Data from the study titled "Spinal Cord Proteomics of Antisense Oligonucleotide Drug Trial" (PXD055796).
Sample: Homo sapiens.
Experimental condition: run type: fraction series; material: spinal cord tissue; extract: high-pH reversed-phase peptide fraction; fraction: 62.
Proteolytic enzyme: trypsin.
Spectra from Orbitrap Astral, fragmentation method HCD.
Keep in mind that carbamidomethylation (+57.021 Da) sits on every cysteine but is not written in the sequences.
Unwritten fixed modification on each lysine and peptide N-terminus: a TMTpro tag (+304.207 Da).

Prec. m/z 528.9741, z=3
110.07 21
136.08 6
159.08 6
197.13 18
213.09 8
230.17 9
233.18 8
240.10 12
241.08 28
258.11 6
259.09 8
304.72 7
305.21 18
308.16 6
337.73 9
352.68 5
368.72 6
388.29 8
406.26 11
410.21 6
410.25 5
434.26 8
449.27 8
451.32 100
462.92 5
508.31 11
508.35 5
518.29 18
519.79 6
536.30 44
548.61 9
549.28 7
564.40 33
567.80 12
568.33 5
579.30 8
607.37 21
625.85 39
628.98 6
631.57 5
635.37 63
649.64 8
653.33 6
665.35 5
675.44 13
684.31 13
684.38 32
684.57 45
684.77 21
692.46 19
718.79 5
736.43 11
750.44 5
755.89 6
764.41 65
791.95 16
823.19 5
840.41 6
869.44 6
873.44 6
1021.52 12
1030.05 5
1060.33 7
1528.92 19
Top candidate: SGSVEEQLK
Assignment confidence: 0.99
Theoretical neutral mass: 1583.9016 Da
Bonds covered: 7 of 8
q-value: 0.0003
Protein match: NAD(P)H oxidoreductase RTN4IP1, mitochondrial (RTN4IP1, Q8WWV3)
Protein positions: 257-265
Protein's organism: Homo sapiens
Residues the ladder does not order: S1-G2
Identified fragments: 451.32 y(1) | 564.40 y(2) | 692.46 y(3) | 449.27 b(2) | 536.30 b(3) | 635.37 b(4) | 764.41 b(5) | 1021.52 b(7) | 675.44 y(3)-NH3 | 518.29 b(3)-H2O | 508.31 a(3) | 607.37 a(4) | 240.10 int(EQ-H2O) | 241.08 int(EE-H2O) | 258.11 int(EQ) | 259.09 int(EE) | 305.21 intact tag